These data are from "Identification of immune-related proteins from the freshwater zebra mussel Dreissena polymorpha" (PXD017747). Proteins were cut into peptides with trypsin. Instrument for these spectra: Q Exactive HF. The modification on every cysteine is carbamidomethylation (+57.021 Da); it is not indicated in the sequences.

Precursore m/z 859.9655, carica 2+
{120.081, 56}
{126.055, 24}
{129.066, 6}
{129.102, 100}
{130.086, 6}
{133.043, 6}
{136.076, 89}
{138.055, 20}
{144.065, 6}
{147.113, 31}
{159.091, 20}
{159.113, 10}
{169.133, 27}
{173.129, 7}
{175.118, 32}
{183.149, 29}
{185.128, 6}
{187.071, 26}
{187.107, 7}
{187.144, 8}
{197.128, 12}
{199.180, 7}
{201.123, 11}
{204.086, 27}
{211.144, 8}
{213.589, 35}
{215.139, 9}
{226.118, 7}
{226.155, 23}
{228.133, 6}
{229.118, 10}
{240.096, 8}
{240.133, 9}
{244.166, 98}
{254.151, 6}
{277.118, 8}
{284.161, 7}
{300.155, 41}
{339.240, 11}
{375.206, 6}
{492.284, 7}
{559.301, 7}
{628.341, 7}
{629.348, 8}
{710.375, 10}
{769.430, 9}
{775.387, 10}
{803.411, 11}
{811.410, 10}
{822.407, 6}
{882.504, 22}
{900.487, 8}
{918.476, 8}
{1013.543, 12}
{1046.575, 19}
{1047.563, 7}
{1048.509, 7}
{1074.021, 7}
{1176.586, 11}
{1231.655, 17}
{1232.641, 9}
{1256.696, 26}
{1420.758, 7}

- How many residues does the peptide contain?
  The peptide is 15 residues long.

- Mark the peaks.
  129.10 y(1)-H2O, 130.09 y(1)-NH3, 136.08 immonium Y, 147.11 y(1), 187.07 b(2), 226.16 y(2)-H2O, 244.17 y(2), 300.16 b(3), 339.24 internal PIK, 375.21 y(3), 918.48 y(8), 1046.58 y(9)

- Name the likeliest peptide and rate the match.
  EGIYPIKIMADLMPK
P(correct): 99%

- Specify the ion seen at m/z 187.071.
  At m/z 187.071 the ion is b(2), which denotes the first 2 residues (EG), charge 1+.

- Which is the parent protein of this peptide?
  Uncharacterized protein (DPMN_108189, A0A9D4QKP6), residues 896 to 910.

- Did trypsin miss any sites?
  Yes, 1; the enzyme did not cut after K7.